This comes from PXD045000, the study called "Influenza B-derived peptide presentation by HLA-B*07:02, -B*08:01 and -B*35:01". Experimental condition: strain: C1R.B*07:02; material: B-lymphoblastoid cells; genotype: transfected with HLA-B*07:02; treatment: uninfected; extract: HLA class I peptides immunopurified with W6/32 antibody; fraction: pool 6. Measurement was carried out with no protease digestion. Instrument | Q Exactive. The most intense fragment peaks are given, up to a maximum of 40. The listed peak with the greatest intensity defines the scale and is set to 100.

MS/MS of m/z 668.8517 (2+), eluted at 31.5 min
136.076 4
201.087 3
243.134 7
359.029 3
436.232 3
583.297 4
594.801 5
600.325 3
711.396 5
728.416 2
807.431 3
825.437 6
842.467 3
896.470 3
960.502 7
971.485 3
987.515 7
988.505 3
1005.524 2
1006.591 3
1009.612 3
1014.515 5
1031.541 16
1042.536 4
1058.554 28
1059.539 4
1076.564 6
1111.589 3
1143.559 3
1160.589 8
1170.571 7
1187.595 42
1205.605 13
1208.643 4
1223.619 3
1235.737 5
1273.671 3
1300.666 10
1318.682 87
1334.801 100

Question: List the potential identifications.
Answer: QPARFKNYAEL, almost certain, 99%

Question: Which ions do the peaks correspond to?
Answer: 1111.589 [y9], 1208.643 [y10], 600.325 [b5], 728.416 [b6], 842.467 [b7], 1005.524 [b8], 1076.564 [b9], 1205.605 [b10], 243.134 [y2-18], 436.232 [b4-17], 583.297 [b5-17], 711.396 [b6-17], 825.437 [b7-17], 987.515 [b8-18], 988.505 [b8-17], 1058.554 [b9-18], 1059.539 [b9-17], 1187.595 [b10-18], 136.076 [Imm-Y]